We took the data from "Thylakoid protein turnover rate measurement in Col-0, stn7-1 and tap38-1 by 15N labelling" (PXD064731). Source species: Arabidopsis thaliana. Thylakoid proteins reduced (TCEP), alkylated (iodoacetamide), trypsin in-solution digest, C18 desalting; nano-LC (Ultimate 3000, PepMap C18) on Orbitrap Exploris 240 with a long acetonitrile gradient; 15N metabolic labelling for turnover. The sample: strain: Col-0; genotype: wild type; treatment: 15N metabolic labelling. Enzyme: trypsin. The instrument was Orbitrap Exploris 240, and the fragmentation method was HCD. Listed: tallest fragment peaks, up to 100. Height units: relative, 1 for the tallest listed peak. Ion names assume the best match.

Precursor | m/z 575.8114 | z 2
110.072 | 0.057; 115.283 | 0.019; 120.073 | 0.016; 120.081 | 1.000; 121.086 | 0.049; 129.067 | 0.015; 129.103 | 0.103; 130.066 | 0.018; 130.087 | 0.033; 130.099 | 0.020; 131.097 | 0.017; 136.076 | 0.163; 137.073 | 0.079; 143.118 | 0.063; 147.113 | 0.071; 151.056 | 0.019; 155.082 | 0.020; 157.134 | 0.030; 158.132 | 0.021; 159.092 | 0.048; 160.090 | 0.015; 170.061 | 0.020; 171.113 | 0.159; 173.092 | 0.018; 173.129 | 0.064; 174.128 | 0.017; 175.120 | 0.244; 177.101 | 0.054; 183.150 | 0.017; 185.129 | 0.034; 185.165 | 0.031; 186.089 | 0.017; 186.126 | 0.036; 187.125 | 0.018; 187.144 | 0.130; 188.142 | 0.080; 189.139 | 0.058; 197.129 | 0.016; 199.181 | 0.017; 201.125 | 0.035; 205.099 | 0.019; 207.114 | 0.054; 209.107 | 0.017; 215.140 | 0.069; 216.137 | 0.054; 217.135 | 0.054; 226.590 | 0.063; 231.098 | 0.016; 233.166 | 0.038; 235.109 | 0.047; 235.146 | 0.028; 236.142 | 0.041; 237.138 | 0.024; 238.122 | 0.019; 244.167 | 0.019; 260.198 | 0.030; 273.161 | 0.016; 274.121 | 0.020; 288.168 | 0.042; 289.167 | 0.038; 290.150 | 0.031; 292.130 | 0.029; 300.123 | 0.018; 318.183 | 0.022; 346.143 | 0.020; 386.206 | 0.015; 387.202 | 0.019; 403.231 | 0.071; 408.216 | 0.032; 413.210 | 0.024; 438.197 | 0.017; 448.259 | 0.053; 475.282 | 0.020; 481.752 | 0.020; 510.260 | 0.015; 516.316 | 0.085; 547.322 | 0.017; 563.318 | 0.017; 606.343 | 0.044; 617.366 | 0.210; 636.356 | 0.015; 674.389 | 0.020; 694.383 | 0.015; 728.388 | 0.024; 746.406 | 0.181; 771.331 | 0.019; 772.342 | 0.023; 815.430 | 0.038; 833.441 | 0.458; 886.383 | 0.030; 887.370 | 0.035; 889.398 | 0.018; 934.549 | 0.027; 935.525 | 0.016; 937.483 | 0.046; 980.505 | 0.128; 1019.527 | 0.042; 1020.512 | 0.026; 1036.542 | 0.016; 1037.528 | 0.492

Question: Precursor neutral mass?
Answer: Using (m/z − 1.00728) × 2, the mass is 1149.608 Da.

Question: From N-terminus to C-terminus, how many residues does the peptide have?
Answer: The peptide is 10 residues long.

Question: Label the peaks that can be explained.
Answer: y1 +R 175.120; y2 +D 290.150; y3 +L 403.231; y4 +I 516.316; y5 +T 617.366; y6 +E 746.406; y7 +S 833.441; y8 +F 980.505; y9 +G 1037.528; b2 +IG 171.113; b3 +F 318.183; y3-NH3 386.206; y6-H2O 728.388; y7-H2O 815.430; y7-H2O++ 408.216; y8-H2O++ 481.752; y9-H2O 1019.527; y9-NH3 1020.512; y9-H2O++ 510.260; b4-H2O 387.202; a2 143.118; int(TI-CO) 187.144; int(TI-H2O) 197.129; int(GF) 205.099; int(FS-CO) 207.114; int(TI) 215.140; int(ET) 231.098; int(FS) 235.109; int(GFS-H2O) 274.121; int(GFS) 292.130; imm F 120.081; imm F isotope 121.086

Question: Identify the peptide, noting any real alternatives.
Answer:
1. IGFSETILDR [0.99]